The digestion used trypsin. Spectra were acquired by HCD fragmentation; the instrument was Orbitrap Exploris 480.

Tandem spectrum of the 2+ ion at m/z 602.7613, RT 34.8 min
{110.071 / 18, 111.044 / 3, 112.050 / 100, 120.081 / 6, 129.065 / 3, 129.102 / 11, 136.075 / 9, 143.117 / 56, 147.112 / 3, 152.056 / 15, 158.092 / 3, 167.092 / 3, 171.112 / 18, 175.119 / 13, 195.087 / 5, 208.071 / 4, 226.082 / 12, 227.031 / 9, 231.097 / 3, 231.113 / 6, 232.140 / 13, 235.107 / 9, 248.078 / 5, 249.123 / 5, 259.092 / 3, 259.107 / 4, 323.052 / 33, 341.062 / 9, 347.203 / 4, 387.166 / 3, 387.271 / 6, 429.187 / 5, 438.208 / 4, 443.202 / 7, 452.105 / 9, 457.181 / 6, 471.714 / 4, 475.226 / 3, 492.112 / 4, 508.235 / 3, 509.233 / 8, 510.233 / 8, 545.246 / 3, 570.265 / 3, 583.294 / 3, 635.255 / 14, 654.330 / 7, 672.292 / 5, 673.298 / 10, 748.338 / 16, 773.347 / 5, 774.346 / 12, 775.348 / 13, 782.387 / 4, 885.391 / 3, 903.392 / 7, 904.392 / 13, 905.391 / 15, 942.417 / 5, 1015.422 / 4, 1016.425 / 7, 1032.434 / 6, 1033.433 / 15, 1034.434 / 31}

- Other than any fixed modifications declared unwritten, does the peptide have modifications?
  Yes, the peptide has carbamidomethylation on C6.

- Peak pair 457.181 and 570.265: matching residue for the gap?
  A difference of 113.084 is observed; it matches leucine or isoleucine (L/I), residue mass 113.084.

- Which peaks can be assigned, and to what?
  110.071 imm(H); 748.338 y6; 635.255 y5; 232.140 y2; 175.119 y1; 235.107 a2; 443.202 y7^2+; 120.081 imm(F); 457.181 b4; 942.417 y8; 429.187 a4; 471.714 y8^2+; 885.391 y7; 475.226 y4; 545.246 y9^2+; 158.092 y1-NH3; 570.265 b5

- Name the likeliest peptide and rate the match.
  DFGHLC(cam)QDGR
ID confidence: almost certain, 99%

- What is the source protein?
  thioglucosidase (DARMORV10_C05P12980.1, A0A816KV60, Brassica napus), residues 338 to 347 (other genes whose proteins hold it: 11).

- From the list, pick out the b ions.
  b4 and b5.

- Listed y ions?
  y1, y2, y4, y5, y6, y7, y8 and y9.